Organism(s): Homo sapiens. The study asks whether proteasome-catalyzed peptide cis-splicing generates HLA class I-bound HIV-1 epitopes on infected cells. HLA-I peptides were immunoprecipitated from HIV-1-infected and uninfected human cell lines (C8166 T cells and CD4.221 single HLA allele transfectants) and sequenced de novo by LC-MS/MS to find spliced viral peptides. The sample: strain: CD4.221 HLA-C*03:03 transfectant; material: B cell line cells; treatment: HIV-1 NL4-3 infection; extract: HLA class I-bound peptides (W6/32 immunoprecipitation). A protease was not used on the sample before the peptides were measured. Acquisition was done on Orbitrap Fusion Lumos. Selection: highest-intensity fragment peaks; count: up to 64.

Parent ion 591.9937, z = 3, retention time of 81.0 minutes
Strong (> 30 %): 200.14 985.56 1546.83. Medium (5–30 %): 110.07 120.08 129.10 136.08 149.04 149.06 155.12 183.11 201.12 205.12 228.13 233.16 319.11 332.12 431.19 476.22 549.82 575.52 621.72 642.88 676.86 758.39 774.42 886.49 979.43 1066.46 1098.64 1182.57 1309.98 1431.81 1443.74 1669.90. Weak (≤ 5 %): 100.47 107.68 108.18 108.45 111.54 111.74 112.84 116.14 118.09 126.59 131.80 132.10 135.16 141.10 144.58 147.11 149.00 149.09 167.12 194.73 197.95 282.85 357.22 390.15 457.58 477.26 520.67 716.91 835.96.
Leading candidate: NLDFSVIVANKAAFHK
Confidence: probable
Mods: none
Elemental formula: C82H128N22O22
Mass error: +1.1 ppm
Matched intensity: 53%
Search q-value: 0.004
From protein: Desmoglein-2 (DSG2, Q14126)
Residues: 347-362
Protein's organism: Homo sapiens
Residues whose order the peaks leave open: N1-L2, S5-V6, A9-H15
Peak annotations: {"immonium H": 110.07, "immonium F": 120.08, "y(1)-H2O": 129.10, "y(1)": 147.11, "a(2)": 200.14, "b(2)": 228.13, "y(10)²⁺": 549.82, "y(12)²⁺": 642.88, "y(8)": 886.49, "y(9)": 985.56, "y(10)": 1098.64, "y(13)": 1431.81, "y(14)": 1546.83}